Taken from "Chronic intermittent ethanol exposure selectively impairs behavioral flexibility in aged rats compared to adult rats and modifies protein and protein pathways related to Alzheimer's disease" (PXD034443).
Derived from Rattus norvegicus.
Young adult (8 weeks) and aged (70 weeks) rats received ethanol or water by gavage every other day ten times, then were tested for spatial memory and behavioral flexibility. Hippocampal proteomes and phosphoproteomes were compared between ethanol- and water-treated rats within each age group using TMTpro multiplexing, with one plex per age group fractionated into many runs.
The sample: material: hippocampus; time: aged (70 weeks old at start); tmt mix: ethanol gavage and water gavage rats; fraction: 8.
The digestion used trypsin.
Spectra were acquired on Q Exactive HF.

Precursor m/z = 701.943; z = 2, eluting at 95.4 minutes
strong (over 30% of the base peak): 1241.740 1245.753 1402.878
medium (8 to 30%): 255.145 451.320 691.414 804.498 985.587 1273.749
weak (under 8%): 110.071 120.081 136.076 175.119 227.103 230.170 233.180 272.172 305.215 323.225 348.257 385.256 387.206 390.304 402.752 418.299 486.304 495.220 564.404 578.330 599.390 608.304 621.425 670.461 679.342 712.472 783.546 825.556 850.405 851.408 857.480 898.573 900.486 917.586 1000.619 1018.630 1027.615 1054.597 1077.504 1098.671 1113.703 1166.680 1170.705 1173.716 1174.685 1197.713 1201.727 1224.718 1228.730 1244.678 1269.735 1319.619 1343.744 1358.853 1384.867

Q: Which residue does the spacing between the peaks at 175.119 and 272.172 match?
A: The gap amounts to 97.053; the matching residue is proline (P) at residue mass 97.053.

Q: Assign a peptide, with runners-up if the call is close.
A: (+304.21)-LC(+57.02)LLLTLPR
Est. probability: 0.99

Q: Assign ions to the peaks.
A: 1402.88 is parent, 804.50 is b4, 985.59 is y8, 691.41 is b3, 255.15 is y2-17, 418.30 is b1, 1018.63 is b6, 272.17 is y2, 1000.62 is b6-18, 917.59 is b5, 175.12 is y1, 305.22 is cleaved tag, 578.33 is b2, 825.56 is y7, 599.39 is y5, 390.30 is a1, 712.47 is y6, 486.30 is y4, 385.26 is y3, 1113.70 is b7-18

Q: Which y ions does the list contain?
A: y1, y2, y3, y4, y5, y6, y7 and y8.

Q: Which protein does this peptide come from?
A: WD repeat domain 47 (Wdr47, G3V9M3), residues 144 to 152.

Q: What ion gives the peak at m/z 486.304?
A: Peak m/z 486.304 -> y4: the last 4 residues (TLPR), charge 1+.